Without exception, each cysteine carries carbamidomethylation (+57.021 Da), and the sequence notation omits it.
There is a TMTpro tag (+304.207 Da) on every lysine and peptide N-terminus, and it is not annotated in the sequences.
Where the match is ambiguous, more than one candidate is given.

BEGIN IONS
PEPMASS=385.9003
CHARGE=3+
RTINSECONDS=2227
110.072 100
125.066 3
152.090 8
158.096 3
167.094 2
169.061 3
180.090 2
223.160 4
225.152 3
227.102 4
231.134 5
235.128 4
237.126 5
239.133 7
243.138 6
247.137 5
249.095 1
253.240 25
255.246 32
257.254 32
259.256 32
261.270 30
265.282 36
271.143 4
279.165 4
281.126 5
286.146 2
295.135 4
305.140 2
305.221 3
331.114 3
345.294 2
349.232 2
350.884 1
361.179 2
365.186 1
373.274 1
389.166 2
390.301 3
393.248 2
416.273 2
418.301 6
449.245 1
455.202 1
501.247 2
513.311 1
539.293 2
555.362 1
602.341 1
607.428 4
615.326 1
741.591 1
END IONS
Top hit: LHGQLQR
Estimated confidence: moderate, 75%
Could also be: something else [very low, 25%]
Annotation:
Imm-H 110.07
y2++ 152.09
y2-NH3 286.15
a1 390.30
b1 418.30
b2 555.36

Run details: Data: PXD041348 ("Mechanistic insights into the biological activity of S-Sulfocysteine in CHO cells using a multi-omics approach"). The biological material was derived from Cricetulus griseus. The proteins underwent trypsin digestion. Acquisition instrument: timsTOF Pro.